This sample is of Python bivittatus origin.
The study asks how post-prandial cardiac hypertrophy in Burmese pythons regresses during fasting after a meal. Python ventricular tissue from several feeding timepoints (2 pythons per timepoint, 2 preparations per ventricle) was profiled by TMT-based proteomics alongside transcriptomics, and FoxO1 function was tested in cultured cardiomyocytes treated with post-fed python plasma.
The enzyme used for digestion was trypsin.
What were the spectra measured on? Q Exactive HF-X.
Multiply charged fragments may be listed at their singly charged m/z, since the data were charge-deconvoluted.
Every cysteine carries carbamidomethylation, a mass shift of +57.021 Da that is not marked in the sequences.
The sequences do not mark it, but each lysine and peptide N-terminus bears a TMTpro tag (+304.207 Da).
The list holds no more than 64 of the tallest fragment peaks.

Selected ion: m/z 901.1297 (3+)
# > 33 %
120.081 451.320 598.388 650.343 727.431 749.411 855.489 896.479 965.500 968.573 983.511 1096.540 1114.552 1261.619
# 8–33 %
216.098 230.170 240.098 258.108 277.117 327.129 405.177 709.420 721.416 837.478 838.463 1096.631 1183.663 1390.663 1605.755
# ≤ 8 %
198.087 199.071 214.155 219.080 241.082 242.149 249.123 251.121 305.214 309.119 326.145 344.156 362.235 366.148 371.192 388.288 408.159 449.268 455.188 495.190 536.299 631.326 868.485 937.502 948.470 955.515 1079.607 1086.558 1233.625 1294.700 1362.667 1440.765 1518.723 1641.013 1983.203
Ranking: {"GSSNVFSMFEQSQIQEFK": 0.99}
Modified residues: only the fixed ones; Bonds covered: 17 of 17; Protein match: Myosin regulatory light chain 2, atrial isoform (MYL7, A0A9F2N141); Protein positions: 20-37; Protein's organism: Python bivittatus; Precursor neutral mass: 2700.367 Da; Residues whose order the peaks leave open: none
What each peak is:
F immonium: 120.081
internal QS-H2O: 198.087
internal QI-CO: 214.155
internal QS: 216.098
internal SM: 219.080
internal EQ-H2O: 240.098
internal QI: 242.149
internal FE-CO: 249.123
internal EQ: 258.108
internal FE: 277.117
cleaved tag: 305.214
internal QSQ-H2O: 326.145
internal QSQ: 344.156
b1: 362.235
internal FSM: 366.148
internal IQE: 371.192
internal FEQ: 405.177
internal MFE: 408.159
b2: 449.268
y1: 451.320
internal SMFE: 495.190
b3: 536.299
y2: 598.388
b4: 650.343
y3-H2O: 709.420
a5: 721.416
y3: 727.431
b5: 749.411
y4-H2O: 837.478
y4-NH3: 838.463
y4: 855.489
a6: 868.485
b6: 896.479
a7: 955.515
b7-H2O: 965.500
y5: 968.573
b7: 983.511
y6-NH3: 1079.607
a8: 1086.558
b8-H2O: 1096.540
y6: 1096.631
b8: 1114.552
y7: 1183.663
a9: 1233.625
b9: 1261.619
y8-NH3: 1294.700
a10: 1362.667
b10: 1390.663
y9: 1440.765
b11: 1518.723
b12: 1605.755